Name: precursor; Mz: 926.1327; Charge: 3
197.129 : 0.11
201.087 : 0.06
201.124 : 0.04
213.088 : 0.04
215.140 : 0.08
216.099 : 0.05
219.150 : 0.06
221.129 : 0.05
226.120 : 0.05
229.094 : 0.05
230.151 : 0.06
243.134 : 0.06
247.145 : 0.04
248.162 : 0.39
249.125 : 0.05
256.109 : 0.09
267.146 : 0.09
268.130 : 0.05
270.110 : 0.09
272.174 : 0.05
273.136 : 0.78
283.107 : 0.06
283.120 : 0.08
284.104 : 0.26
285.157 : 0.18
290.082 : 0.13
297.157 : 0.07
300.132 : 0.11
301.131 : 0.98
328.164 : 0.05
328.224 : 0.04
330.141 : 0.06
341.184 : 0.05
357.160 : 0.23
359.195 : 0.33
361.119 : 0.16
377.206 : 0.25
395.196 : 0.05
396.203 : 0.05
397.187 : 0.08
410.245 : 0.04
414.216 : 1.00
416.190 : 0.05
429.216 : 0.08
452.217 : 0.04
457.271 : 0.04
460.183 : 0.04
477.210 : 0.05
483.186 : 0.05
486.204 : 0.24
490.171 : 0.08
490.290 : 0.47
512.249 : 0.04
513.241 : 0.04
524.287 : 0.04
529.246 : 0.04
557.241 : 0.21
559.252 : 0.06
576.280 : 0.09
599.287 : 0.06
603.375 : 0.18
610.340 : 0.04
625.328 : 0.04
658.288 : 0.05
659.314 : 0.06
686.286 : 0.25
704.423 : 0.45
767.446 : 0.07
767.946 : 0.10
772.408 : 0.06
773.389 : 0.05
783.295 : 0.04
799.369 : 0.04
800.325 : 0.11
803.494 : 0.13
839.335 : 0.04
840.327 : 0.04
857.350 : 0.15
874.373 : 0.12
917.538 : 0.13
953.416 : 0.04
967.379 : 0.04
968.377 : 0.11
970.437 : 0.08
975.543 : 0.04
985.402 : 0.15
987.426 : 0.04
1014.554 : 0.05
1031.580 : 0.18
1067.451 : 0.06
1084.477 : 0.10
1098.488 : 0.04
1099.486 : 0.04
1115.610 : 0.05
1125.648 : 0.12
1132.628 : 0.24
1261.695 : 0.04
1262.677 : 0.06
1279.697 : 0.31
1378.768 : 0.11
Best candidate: NWLPVC[Carbamidomethyl]EAENGQVFTNNVTIIETK, probability 99%
PTMs: carbamidomethylation on C6 | Mass error: +8.1 ppm | Neutral mass: 2775.376 Da | Residues the ladder does not order: N1-W2, P4-V5, C6-E9, N10-Q12, T23-K24
Peaks accounted for:
197.129,int PV
201.087,int EA
201.124,int VT
215.140,int TI
216.099,int TN
219.150,int VF-CO
221.129,int FT-CO
229.094,int NN
230.151,y2-H2O
243.134,int IE
247.145,int VF
248.162,y2
249.125,int FT
273.136,a2
283.120,b2-H2O
284.104,b2-NH3
285.157,int GQV
290.082,int C[Carbamidomethyl]E
300.132,int NGQ
301.131,b2
328.164,int NNV
328.224,int TII
330.141,int TNN
357.160,int PVC[Carbamidomethyl]
359.195,y3-H2O
361.119,int C[Carbamidomethyl]EA
377.206,y3
396.203,b3-H2O
397.187,b3-NH3
414.216,b3
457.271,int TIIE
477.210,int FTNN
486.204,int PVC[Carbamidomethyl]E
490.290,y4
557.241,int PVC[Carbamidomethyl]EA
603.375,y5
610.340,b5
686.286,int PVC[Carbamidomethyl]EAE
704.423,y6
803.494,y7
917.538,y8
953.416,b8-NH3
1014.554,y9-NH3
1031.580,y9
1099.486,b9
1115.610,y10-NH3
1132.628,y10
1261.695,y11-H2O
1262.677,y11-NH3
1279.697,y11
1378.768,y12

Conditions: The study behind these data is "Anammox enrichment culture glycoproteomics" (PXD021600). Organisms in this study: Candidatus Kuenenia stuttgartensis and Candidatus Brocadia sapporoensis. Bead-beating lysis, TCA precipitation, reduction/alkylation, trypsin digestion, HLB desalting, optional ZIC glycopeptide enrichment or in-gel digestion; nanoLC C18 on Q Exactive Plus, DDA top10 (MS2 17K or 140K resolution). Digested with trypsin. The technique used to fragment the peptides was HCD.